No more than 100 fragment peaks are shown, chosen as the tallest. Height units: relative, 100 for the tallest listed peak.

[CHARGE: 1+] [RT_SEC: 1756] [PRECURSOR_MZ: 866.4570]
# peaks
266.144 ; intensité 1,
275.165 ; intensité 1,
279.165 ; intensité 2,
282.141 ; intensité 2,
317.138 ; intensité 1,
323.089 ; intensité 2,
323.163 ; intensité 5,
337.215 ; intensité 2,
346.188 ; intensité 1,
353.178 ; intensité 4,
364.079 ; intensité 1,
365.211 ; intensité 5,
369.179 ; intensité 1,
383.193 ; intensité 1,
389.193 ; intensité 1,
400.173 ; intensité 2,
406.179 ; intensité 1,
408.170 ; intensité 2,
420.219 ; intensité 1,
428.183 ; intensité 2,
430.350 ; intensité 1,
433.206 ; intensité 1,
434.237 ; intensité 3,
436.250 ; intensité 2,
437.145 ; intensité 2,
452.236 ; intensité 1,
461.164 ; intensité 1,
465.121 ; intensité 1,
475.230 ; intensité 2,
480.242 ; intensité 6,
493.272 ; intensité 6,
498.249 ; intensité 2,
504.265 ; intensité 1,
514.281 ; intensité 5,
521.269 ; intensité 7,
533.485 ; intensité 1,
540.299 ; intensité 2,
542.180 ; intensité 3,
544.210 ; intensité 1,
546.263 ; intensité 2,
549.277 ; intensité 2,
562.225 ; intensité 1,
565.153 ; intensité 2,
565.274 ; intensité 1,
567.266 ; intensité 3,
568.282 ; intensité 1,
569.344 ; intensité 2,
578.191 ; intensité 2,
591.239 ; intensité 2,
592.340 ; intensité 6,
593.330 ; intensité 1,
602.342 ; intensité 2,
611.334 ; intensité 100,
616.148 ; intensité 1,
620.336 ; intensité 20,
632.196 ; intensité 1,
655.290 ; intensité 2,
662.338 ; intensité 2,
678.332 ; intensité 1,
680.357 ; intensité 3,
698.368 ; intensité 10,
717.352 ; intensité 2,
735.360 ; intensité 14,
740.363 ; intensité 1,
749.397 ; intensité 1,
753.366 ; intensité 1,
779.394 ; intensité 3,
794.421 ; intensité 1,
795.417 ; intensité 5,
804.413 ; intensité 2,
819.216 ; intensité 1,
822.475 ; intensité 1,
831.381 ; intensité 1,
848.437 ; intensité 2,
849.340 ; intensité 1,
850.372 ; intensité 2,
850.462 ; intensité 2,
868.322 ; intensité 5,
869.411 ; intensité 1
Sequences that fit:
* APSPPAVDL [firm]
Modifications: none | Theoretical neutral mass: 865.4545 Da | Error: -5.6 ppm | Bonds covered: 7 of 8 | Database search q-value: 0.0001 | Source protein: Eukaryotic translation initiation factor 4 gamma 1 (EIF4G1, Q04637) | Residues: 407-415 | Taxon: Homo sapiens | Order not shown by the fragments: P5-A6
Explained peaks:
266.144 internal PPA
282.141 internal PSP
346.188 y3
353.178 b4
365.211 internal PPAV
383.193 internal PAVD
480.242 internal PPAVD
493.272 a6
514.281 y5
521.269 b6
592.340 a7
593.330 y6-H2O
611.334 y6
620.336 b7
680.357 y7-H2O
698.368 y7
717.352 b8-H2O
735.360 b8
795.417 y8
848.437 precursor-H2O

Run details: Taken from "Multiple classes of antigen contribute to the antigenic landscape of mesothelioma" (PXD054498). Taxon: Homo sapiens. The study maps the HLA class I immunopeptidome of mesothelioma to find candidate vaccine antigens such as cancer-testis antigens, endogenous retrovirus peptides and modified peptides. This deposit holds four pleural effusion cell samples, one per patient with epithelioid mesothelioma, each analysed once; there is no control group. Conditions of this sample: material: pleural effusion cells; clinical group: epithelioid malignant pleural mesothelioma; extract: HLA class I peptides (W6/32 immunoprecipitation). Note that the peptides were measured with no protease digestion. The instrument was Bruker Daltonics timsTOF series.